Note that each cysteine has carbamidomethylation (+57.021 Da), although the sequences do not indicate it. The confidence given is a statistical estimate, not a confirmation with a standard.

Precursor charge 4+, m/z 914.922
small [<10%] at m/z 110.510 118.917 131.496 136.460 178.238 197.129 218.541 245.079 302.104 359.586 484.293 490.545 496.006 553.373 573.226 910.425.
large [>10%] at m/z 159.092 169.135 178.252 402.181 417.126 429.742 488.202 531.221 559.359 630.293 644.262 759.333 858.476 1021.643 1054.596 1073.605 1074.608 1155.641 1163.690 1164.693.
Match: DGEDVGAGDQGIMFGYATDETEETM(+15.99)PLTLILSHK
Assignment confidence: long shot
Alternative assignments: DGEDVGAGDQGIM(+15.99)FGYATDETEETMPLTLILSHK (long shot)
Ion assignments for the first candidate:
484.293 → y4
1021.643 → y9
302.104 → b3
417.126 → b4
573.226 → b6
644.262 → b7
910.425 → p-H2O++++

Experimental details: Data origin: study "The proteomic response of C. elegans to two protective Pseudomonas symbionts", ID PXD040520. The specimen is from Caenorhabditis elegans. Conditions of this sample: material: whole body; genotype: wild type; treatment: Pseudomonas lurida MYb11; time: 12 h post L4 (young adult); medium: peptone-free medium plates. Protease used: trypsin. Measured on Orbitrap Fusion Lumos (HCD).